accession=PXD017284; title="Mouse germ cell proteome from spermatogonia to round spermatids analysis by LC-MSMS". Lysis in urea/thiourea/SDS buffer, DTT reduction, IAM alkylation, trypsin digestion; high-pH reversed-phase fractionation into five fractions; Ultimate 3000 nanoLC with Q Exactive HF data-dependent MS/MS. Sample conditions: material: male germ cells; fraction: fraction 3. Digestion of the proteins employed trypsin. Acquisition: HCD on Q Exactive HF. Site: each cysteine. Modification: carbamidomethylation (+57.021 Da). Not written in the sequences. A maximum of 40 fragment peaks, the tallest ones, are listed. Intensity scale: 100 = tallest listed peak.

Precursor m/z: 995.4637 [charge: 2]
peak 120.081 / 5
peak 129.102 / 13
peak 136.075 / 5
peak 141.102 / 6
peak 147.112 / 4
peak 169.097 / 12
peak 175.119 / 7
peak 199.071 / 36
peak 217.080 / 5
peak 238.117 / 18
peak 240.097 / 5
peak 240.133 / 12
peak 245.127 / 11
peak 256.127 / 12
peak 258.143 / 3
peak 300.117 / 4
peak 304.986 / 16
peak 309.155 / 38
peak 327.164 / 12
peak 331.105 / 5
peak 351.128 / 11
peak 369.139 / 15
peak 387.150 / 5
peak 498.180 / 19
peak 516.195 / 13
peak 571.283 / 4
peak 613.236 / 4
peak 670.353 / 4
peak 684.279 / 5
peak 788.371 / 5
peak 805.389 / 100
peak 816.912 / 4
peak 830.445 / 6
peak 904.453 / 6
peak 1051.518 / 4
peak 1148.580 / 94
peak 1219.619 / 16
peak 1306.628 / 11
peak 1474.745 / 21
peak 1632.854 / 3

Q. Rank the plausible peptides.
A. (pyro)-QSTSEPASAPFVPFSGGGQR
Certainty: 99%
Not ruled out: nothing close

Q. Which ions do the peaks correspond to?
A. 805.389 = y8 | 1148.580 = y11 | 199.071 = b2 | 1474.745 = y15 | 498.180 = b5-H2O | 238.117 = internal PAS-H2O | 1219.619 = y12 | 369.139 = b4-H2O | 516.195 = b5 | 327.164 = internal PASA | 169.097 = internal PA | 256.127 = internal PAS | 1306.628 = y13 | 245.127 = internal PF | 175.119 = y1 | 141.102 = internal PA-CO | 904.453 = y9 | 387.150 = b4 | 788.371 = y8-NH3 | 120.081 = immonium F | 684.279 = b7 | 217.080 = internal SE | 300.117 = b3 | 613.236 = b6 | 571.283 = internal PASAPF | 1051.518 = y10

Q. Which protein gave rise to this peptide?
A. Tether containing UBX domain for GLUT4 (Aspscr1, Q8VBT9), residues 247 to 266.

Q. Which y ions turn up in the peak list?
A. y1, y8, y9, y10, y11, y12, y13 and y15.

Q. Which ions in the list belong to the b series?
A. b2, b3, b4, b5, b6 and b7.